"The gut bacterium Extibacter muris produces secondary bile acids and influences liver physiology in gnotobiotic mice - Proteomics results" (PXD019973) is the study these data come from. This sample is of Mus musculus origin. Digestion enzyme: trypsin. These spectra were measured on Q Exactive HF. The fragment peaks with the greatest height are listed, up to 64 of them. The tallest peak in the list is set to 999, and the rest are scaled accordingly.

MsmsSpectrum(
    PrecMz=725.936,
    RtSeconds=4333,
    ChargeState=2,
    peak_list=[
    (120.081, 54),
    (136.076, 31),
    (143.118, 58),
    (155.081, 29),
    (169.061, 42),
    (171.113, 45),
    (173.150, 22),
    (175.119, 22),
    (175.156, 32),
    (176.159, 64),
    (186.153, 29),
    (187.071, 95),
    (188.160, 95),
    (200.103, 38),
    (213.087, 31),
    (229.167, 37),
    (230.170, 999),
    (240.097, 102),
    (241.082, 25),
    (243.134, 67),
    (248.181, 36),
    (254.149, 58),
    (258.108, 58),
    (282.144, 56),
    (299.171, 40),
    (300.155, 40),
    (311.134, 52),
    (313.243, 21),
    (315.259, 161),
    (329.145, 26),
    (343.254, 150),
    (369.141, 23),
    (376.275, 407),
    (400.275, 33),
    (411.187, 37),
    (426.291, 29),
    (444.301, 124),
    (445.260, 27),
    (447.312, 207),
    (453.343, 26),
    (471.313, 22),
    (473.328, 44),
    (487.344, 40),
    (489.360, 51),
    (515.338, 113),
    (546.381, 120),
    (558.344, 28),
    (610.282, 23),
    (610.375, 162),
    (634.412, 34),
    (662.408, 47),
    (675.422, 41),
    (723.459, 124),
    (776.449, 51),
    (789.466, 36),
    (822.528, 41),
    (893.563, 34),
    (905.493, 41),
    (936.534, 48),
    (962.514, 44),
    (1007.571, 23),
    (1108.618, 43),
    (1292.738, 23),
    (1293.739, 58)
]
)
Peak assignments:
ion	m/z
y_1 +K(+229.16)	376.275
y_2 +L	489.360
y_3 +G	546.381
y_4 +E	675.422
y_5 +N	789.466
y_6 +F	936.534
y_7 +A	1007.571
y_8 +T	1108.618
b_1 +(+229.16)-I	343.254
b_2 +T	444.301
b_3 +A	515.338
b_4 +F	662.408
b_5 +N	776.449
b_6 +E	905.493
b_7 +G	962.514
b_2-H2O	426.291
a_1	315.259
a_3	487.344
a_4	634.412
int(EGL-H2O)	282.144
int(EGL)	300.155
immonium F	120.081
cleaved tag	230.170
Best hit: (+229.16)-ITAFNEGLK(+229.16) (0.99)
Chemical formula: C61[13C]8H113N13[15N]2O18 | Explained intensity: 57% | Backbone bonds with an ion: 8 of 8 | Measured neutral mass: 1449.857 Da | Termini: one end was not made by the enzyme